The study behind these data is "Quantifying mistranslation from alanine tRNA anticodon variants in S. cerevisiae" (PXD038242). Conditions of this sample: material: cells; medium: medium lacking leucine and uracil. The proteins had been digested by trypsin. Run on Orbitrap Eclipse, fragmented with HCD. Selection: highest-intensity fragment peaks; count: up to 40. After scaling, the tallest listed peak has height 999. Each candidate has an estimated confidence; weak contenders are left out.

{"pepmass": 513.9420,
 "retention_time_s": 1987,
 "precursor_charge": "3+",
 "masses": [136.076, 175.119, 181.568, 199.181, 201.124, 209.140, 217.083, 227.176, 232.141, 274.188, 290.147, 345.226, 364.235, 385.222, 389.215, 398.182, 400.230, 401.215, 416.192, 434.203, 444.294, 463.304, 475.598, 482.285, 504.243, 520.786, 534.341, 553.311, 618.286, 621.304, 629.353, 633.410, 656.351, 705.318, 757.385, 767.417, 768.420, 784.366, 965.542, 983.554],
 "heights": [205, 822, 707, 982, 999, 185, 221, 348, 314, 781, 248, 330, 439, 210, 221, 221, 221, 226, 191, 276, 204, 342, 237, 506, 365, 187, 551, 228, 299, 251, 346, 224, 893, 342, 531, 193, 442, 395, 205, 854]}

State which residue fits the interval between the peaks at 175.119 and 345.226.
Between the peaks lies a gap of 170.107, matching lysine (K) with acetylation, for which the residue mass is 170.106.

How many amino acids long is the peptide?
The peptide has 12 residues.

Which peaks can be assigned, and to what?
| m/z | ion |
|---|---|
| 175.119 | y(1) |
| 345.226 | y(2) |
| 482.285 | y(3) |
| 629.353 | y(4) |
| 400.230 | y(5)++ |
| 520.786 | y(8)++ |
| 656.351 | y(10)++ |
| 475.598 | y(11)+++ |
| 290.147 | b(5)-H2O++ |
| 201.124 | a(2) |
| 385.222 | internal LDR |

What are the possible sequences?
DLDRPGSK[Acetyl]FHK[Acetyl]R (strong, 90%)